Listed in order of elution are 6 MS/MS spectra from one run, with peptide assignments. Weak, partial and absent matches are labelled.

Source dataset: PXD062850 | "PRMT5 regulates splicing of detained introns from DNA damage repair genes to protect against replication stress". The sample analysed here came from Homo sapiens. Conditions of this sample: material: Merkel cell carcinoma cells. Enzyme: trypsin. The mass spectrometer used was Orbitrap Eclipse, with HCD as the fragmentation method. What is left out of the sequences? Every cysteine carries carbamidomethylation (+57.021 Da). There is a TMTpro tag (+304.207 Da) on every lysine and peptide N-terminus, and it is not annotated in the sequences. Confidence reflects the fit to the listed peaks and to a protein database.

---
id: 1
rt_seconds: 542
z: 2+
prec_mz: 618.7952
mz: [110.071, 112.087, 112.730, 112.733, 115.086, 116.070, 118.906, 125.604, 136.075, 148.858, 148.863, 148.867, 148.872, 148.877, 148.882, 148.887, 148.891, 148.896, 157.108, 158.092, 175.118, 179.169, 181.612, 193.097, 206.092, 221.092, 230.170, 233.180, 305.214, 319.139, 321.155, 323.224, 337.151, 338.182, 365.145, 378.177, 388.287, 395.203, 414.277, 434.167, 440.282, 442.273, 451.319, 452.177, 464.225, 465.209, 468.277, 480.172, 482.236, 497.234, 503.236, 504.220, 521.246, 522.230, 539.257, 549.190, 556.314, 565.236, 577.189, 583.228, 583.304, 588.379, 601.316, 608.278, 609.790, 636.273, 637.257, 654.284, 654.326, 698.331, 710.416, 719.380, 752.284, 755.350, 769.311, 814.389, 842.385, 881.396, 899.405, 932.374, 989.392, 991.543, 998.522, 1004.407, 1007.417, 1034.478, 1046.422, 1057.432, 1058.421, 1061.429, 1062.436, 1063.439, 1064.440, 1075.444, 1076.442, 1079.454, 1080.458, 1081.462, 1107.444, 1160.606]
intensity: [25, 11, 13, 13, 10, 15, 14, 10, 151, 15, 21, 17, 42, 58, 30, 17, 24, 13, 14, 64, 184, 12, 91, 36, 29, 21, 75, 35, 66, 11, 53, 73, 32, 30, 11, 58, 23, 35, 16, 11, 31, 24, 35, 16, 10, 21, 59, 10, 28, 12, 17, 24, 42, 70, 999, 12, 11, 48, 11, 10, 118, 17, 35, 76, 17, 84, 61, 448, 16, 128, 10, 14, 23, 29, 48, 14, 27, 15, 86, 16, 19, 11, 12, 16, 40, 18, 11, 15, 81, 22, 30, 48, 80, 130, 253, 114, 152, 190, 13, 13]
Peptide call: YDN(deam)GSGYR
Est. probability: 99%
Competing matches: none
Calculated mass: 1235.5743 Da; Share of listed intensity explained: 56%; Measured neutral mass: 1235.576 Da
Explained peaks: 539.26 = y5 | 654.28 = y6 | 175.12 = y1 | 136.08 = imm. Y | 698.33 = b3 | 583.30 = b2 | 899.41 = b6 | 636.27 = y6-H2O | 522.23 = y5-NH3 | 305.21 = intact tag | 158.09 = y1-NH3 | 637.26 = y6-NH3 | 468.28 = b1 | 378.18 = y3-NH3 | 321.16 = y2-NH3 | 769.31 = y7 | 521.25 = y5-H2O | 193.10 = int(GY-CO) | 395.20 = y3 | 440.28 = a1 | 338.18 = y2 | 755.35 = b4 | 482.24 = y4 | 842.39 = b5 | 752.28 = y7-NH3 | 465.21 = y4-NH3 | 221.09 = int(GY) | 609.79 = prec-H2O^2 | 881.40 = b6-H2O | 157.11 = y1-H2O | 814.39 = a5 | 365.15 = int(GSGY) | 112.09 = imm. R-NH3 | 464.23 = y4-H2O

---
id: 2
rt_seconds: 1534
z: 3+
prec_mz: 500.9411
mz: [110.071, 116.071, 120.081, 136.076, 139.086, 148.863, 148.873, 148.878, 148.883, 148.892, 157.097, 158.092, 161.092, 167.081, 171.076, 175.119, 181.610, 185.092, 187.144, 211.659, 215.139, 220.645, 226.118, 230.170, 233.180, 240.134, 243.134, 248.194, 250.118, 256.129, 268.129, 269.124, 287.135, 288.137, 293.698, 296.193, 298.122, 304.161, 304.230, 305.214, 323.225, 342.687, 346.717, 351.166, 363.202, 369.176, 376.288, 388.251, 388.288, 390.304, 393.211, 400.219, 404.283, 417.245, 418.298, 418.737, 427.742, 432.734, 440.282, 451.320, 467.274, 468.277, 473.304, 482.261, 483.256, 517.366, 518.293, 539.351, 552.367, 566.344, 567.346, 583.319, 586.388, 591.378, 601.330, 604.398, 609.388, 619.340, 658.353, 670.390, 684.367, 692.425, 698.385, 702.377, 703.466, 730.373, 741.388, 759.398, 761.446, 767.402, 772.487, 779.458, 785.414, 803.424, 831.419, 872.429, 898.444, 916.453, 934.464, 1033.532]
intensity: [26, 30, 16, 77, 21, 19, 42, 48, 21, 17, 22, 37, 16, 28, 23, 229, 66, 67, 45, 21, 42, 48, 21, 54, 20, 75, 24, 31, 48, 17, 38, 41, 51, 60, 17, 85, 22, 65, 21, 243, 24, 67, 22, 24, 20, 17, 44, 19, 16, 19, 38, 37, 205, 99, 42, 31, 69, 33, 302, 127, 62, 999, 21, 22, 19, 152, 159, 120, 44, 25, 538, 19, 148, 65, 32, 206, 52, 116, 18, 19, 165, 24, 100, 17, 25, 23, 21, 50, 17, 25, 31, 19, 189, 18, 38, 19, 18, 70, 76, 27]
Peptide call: YVMTT(-h2o)TTLER
Est. probability: 50%
Competing matches: YVMTTT(-h2o)TLER 20%; YVMT(-h2o)TTTLER 15%; none of these 15%
Measured neutral mass: 1499.801 Da
Explained peaks, assuming the first: 468.28 = b1 | 567.35 = b2 | 440.28 = a1 | 305.21 = intact tag | 175.12 = y1 | 785.41 = y7-H2O | 684.37 = y6-H2O | 518.29 = y4 | 539.35 = a2 | 619.34 = y5 | 698.39 = b3 | 417.25 = y3 | 136.08 = imm. Y | 934.46 = y8 | 916.45 = y8-H2O | 342.69 = y6-H2O^2 | 185.09 = int(TT(-h2o)) | 304.16 = y2 | 287.14 = y2-NH3 | 187.14 = int(TL-CO) | 215.14 = int(TL) | 393.21 = y7-H2O^2 | 400.22 = y3-NH3 | 158.09 = y1-NH3 | 601.33 = y5-H2O | 167.08 = int(TT(-h2o)-H2O) | 1033.53 = y9 | 243.13 = int(LE) | 157.10 = int(TT(-h2o)-CO) | 670.39 = a3 | 803.42 = y7 | 702.38 = y6

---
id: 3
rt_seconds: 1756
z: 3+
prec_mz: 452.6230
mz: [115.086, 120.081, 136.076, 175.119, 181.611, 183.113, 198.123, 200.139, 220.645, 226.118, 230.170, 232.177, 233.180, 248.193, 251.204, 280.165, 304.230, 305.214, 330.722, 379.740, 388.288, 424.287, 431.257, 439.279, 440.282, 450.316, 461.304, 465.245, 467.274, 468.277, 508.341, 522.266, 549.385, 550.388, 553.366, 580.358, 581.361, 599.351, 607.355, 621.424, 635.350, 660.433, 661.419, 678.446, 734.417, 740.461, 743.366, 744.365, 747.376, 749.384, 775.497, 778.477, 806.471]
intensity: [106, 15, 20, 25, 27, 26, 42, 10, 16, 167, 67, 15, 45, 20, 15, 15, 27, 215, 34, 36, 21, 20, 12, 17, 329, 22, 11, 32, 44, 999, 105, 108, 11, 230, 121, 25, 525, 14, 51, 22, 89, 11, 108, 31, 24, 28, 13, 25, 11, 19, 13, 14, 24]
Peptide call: CGLVIGK selected as M+1
Est. probability: 50%
Competing matches: none of these 50%
Measured neutral mass: 1354.847 Da (M+1 peak)
Explained peaks: 305.21 = intact tag | 522.27 = b2 | 508.34 = y2 | 635.35 = b3 | 607.36 = a3 | 465.25 = b1 | 734.42 = b4 | 621.42 = y3

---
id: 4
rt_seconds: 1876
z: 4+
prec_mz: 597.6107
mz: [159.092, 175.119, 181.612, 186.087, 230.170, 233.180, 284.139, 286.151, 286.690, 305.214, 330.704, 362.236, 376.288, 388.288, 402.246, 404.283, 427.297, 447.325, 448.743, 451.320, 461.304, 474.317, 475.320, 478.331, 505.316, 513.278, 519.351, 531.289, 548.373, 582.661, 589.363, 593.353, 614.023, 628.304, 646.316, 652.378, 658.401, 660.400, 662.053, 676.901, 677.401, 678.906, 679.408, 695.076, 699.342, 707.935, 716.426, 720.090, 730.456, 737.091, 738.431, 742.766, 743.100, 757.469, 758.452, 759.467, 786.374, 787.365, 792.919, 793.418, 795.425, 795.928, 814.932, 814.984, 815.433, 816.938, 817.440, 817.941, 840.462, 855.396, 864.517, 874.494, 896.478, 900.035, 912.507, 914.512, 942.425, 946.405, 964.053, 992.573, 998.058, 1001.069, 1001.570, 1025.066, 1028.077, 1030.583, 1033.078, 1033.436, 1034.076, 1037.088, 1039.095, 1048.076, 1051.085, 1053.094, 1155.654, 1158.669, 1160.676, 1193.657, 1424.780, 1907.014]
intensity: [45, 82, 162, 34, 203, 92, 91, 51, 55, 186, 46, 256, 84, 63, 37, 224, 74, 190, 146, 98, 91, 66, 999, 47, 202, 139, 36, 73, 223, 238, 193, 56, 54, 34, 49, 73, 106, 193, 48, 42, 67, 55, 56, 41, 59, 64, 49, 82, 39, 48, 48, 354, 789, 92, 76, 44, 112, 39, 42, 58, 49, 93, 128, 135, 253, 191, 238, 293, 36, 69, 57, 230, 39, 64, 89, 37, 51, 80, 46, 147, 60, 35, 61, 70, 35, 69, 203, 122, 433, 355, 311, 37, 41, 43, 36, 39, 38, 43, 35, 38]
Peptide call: none found
Measured neutral mass: 2386.414 Da

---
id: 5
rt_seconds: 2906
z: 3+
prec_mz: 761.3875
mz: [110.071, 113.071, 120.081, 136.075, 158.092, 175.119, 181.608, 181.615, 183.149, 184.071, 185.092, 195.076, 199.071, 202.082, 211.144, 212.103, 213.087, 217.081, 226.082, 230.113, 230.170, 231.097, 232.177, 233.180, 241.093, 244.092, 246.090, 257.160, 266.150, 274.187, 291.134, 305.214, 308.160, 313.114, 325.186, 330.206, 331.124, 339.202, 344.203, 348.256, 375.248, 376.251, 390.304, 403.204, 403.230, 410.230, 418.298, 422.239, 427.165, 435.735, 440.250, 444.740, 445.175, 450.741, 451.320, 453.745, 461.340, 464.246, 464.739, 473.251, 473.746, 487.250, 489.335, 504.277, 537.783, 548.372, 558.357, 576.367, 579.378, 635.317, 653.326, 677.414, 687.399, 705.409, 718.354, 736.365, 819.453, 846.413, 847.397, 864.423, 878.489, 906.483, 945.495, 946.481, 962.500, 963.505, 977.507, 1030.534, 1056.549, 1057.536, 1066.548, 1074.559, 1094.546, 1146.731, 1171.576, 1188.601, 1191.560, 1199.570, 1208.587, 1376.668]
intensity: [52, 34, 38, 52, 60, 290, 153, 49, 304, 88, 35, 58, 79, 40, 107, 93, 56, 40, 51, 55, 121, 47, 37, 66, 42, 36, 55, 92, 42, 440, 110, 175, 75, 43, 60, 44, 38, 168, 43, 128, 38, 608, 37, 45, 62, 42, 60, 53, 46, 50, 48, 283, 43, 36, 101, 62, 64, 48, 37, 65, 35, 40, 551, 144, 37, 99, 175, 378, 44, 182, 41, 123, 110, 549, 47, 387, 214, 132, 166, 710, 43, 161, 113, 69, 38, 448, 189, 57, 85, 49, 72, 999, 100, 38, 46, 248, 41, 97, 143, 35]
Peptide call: ALSENSGMNPIQTMTEVR
Est. probability: 99%
Competing matches: none
Calculated mass: 2281.1367 Da; Share of listed intensity explained: 81%; Measured neutral mass: 2281.141 Da
Explained peaks: 1074.56 = y9 | 864.42 = y7 | 376.25 = b1 | 489.34 = b2 | 705.41 = b4 | 963.51 = b7 | 274.19 = y2 | 736.37 = y6 | 576.37 = b3 | 183.15 = int(PI-CO) | 175.12 = y1 | 1188.60 = y10 | 819.45 = b5 | 977.51 = y8 | 635.32 = y5 | 305.21 = intact tag | 558.36 = b3-H2O | 339.20 = int(PIQ) | 847.40 = y7-NH3 | 906.48 = b6 | 504.28 = y4 | 1208.59 = b9 | 846.41 = y7-H2O | 348.26 = a1 | 677.41 = a4 | 945.50 = b7-H2O | 687.40 = b4-H2O | 211.14 = int(PI) | 1094.55 = b8 | 548.37 = a3 | 212.10 = int(NP) | 257.16 = y2-NH3 | 184.07 = int(NS-H2O) | 1056.55 = y9-H2O | 199.07 = int(SE-H2O) | 1066.55 = a8 | 946.48 = b7-NH3 | 461.34 = a2 | 403.23 = y3 | 325.19 = int(NPI) | 158.09 = y1-NH3 | 213.09 = int(TE-H2O) | 230.11 = int(QT) | 246.09 = int(MN) | 226.08 = int(EN-H2O) | 1057.54 = y9-NH3 | 440.25 = int(PIQT) | 231.10 = int(TE) | 718.35 = y6-H2O | 1171.58 = y10-NH3 | 878.49 = a6 | 313.11 = int(SEN-H2O) | 1191.56 = b9-NH3 | 202.08 = int(NS) | 217.08 = int(SE) | 487.25 = y4-NH3 | 331.12 = int(SEN) | 537.78 = y9^2 | 244.09 = int(EN) | 1376.67 = y12

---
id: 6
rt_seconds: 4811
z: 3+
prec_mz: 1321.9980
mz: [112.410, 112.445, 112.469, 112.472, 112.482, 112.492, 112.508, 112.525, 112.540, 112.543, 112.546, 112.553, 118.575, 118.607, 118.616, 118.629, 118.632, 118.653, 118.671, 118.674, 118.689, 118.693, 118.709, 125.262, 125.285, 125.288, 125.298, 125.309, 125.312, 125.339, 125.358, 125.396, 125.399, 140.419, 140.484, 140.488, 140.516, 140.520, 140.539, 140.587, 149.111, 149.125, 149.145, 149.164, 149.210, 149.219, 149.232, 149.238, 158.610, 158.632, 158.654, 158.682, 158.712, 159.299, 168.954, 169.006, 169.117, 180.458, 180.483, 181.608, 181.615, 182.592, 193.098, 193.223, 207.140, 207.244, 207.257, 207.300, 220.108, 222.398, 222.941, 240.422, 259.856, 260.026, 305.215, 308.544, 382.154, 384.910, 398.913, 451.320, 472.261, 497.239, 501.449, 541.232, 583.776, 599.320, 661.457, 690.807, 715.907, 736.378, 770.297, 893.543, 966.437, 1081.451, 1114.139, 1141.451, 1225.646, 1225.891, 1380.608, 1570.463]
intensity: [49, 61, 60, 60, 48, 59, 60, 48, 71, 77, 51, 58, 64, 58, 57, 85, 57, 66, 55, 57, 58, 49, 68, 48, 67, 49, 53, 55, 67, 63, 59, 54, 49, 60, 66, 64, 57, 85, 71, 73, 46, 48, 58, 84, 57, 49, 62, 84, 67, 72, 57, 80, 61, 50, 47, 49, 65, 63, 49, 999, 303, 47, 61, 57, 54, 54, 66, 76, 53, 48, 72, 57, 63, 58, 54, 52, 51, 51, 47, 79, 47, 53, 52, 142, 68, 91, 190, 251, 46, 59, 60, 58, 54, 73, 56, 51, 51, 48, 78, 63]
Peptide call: MYHDDDLADLVFPSSATADTSIFAGQNDPLK selected as M+1
Est. probability: 60%
Competing matches: none of these 40%
Measured neutral mass: 3962.972 Da (M+1 peak)
Explained peaks: 690.81 = b9^2 | 661.46 = y3 | 541.23 = b6^2 | 599.32 = b2 | 451.32 = y1 | 1380.61 = b9 | 1081.45 = b6 | 736.38 = b3 | 966.44 = b5 | 305.22 = intact tag